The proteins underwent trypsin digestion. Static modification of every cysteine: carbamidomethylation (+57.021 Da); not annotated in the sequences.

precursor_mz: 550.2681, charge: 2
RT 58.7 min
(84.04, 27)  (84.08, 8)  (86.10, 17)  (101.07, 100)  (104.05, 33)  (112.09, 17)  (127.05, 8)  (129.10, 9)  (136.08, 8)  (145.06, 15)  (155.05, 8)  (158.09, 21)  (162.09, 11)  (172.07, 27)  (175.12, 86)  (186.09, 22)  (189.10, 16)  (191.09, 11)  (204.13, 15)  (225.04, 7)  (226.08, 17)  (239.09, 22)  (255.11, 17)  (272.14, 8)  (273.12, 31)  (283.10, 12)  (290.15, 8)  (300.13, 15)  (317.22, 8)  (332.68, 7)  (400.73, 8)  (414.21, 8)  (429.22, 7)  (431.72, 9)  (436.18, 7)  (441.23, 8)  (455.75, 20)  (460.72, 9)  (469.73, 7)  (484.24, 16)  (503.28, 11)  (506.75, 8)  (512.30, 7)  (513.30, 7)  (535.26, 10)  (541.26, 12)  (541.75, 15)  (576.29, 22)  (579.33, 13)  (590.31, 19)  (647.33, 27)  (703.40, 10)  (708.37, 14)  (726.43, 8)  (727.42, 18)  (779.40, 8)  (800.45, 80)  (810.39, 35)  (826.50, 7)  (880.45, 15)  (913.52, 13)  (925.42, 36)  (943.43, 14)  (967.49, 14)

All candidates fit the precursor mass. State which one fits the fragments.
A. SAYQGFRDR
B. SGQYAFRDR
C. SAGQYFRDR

Best fit: B

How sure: near certain, 99%
Ions assigned: 175.12 y1+, 290.15 y2+, 332.68 y5++, 414.21 y6++, 506.75 y8++, 145.06 b2+, 273.12 b3+, 436.18 b4+, 810.39 b7+, 925.42 b8+, 158.09 y1-NH3+, 272.14 y2-H2O+, 429.22 y3-NH3+, 576.29 y4-NH3+, 647.33 y5-NH3+, 469.73 y7-NH3++, 127.05 b2-H2O+, 255.11 b3-H2O+, 541.26 p-H2O++, 541.75 p-NH3++, 84.04 Imm-Q-NH3, 101.07 Imm-Q, 112.09 Imm-R-NH3, 136.08 Imm-Y